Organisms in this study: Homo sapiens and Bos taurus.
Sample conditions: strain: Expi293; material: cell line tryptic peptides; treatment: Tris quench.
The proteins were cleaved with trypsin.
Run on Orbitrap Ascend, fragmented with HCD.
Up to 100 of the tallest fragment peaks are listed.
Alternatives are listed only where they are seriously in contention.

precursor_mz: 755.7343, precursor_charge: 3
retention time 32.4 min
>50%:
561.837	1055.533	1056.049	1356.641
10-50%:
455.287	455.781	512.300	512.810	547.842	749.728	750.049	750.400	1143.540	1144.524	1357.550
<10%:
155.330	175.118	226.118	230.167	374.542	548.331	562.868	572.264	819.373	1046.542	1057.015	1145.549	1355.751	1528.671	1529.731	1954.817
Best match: [+304.2071]-K[+304.2071]GDNVPQVNGENTER
ID confidence: good, 90%
Chemical formula: C82[13C]14H159N25[15N]4O33
Precursor mass error: -8.6 ppm
Cleavages seen: 6 of 14
Measured neutral mass: 2264.181 Da
Ion assignments: y1 = 175.118, PQ internal = 226.118, b3^2 = 455.287, b4^2 = 512.300, b5^2 = 561.837, y10^2 = 572.264, parent-H2O^3 = 749.728, parent-NH3^3 = 750.049, y7 = 819.373, y10 = 1143.540, y12 = 1356.641, y14 = 1528.671